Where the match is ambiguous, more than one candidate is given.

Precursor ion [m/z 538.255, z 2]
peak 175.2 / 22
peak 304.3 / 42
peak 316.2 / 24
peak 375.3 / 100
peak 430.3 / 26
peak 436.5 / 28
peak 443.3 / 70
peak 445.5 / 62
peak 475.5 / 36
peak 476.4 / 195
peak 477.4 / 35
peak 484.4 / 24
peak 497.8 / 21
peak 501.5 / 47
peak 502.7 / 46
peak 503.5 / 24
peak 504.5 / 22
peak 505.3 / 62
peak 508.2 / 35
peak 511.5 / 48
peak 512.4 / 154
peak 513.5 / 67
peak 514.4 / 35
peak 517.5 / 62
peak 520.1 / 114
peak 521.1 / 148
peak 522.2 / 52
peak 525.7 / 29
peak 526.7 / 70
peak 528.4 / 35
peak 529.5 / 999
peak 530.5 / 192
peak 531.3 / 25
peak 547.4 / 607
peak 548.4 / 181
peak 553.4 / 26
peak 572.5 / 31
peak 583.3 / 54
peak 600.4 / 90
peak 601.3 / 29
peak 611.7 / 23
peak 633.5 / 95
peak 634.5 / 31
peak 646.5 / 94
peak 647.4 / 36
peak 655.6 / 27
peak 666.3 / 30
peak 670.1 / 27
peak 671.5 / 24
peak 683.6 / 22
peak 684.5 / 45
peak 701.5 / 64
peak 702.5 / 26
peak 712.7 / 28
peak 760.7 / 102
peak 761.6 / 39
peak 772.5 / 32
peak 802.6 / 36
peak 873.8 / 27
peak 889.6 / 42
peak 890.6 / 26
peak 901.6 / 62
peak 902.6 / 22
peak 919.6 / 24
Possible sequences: {"ADENVATAER": "very strong"}
Chemical formula: C42H70N14O19 | Calculated mass: 1074.4942 Da | Matched intensity: 65% | Backbone bonds with an ion: 8 of 9 | Observed mass: 1074.495 Da | Stretches of unproven order: A1-D2
Labelled peaks:
mz,ion
175.2,y1
304.3,y2
316.2,b3
375.3,y3
430.3,b4
476.4,y4
477.4,y4 M+1
512.4,b5-NH3
513.5,b5-NH3 M+1
529.5,prec-H2O++
547.4,y5
548.4,y5 M+1
583.3,b6-NH3
600.4,b6
601.3,b6 M+1
646.5,y6
647.4,y6 M+1
684.5,b7-NH3
701.5,b7
702.5,b7 M+1
760.7,y7
761.6,y7 M+1
772.5,b8
889.6,y8
890.6,y8 M+1
901.6,b9
902.6,b9 M+1

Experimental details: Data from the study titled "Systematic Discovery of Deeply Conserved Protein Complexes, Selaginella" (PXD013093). In terms of species, the sample is from Selaginella moellendorffii. Experimental condition: run type: fraction series; material: green tissue; extract: native protein extract, size exclusion chromatography; fraction: SEC fraction 26. Digestion protease: trypsin. MS/MS acquired on Orbitrap Fusion Lumos. Low-resolution MS/MS; allow 0.5 m/z on fragment masses.